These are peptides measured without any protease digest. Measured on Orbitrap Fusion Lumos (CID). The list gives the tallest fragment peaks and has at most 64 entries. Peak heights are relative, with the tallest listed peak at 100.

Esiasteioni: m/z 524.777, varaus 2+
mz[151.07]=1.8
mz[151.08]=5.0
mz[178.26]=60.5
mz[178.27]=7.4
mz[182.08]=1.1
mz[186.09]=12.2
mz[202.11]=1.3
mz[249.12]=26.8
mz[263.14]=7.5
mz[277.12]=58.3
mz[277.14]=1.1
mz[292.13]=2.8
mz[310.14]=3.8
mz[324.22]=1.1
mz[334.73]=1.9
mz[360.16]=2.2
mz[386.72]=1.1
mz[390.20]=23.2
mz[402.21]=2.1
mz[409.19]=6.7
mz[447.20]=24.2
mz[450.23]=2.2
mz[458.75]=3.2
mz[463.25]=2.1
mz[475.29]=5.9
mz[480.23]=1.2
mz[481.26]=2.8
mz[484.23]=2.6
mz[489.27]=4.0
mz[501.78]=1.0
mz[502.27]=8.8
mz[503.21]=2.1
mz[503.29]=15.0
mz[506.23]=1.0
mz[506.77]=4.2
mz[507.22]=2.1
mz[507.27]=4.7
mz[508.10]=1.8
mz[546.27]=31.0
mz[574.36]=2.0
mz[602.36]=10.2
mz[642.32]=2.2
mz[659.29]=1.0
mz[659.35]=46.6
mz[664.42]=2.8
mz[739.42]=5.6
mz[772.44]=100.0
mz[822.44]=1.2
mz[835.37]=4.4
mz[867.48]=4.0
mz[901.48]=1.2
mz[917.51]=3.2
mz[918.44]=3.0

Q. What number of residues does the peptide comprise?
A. 8 residues.

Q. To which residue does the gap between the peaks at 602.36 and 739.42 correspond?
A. Difference 137.06, in line with histidine (H) (residue mass 137.06).

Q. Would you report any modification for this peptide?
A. None to report.

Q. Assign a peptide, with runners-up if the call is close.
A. FEIIVHQY
Certainty: 99%

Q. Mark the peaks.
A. 182.08 = y1, 249.12 = a2, 277.12 = b2, 292.13 = y2-H2O, 310.14 = y2, 386.72 = y6++, 390.20 = b3, 447.20 = y3, 475.29 = a4, 503.29 = b4, 546.27 = y4, 574.36 = a5, 602.36 = b5, 642.32 = y5-NH3, 659.35 = y5, 739.42 = b6, 772.44 = y6, 867.48 = b7, 901.48 = y7

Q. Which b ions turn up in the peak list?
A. b2, b3, b4, b5, b6 and b7.